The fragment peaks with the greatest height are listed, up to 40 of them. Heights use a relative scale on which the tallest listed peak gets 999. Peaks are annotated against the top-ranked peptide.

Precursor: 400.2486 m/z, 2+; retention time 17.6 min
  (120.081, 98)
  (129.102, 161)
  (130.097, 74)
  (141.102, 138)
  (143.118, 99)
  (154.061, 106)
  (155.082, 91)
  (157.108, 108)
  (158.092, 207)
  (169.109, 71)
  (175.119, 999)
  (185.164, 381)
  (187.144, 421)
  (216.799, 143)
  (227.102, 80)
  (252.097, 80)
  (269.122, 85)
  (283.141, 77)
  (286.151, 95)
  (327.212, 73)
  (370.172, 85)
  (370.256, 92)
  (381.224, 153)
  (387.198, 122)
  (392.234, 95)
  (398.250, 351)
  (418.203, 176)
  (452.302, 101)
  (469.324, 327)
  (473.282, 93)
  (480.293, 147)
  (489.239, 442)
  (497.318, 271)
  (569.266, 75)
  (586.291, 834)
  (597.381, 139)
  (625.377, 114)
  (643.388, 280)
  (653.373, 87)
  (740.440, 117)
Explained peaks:
* 175.119 = y1
* 398.250 = b4
* 469.324 = a5
* 643.388 = y6
* 497.318 = b5
* 158.092 = y1-NH3
* 381.224 = b4-NH3
* 480.293 = b5-NH3
* 597.381 = a6
* 625.377 = b6
* 157.108 = y1-H2O
* 286.151 = y2-NH3
* 473.282 = y4
* 370.256 = a4
* 327.212 = b3
Possible sequences:
* RGLAVQR | confident, 99%
PTMs: none
Matched intensity: 45%
Organism: Proteus mirabilis
Order taken from the database: G2-L3

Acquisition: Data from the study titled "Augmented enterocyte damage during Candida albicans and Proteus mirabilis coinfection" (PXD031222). The study's record names Candida albicans and Proteus mirabilis HI4320. Conditions of this sample: strain: HI4320; medium: KBM cell culture medium; treatment: none (unconditioned medium); time: 5 h. Peptides were generated by digestion with trypsin. Acquired on Q Exactive HF.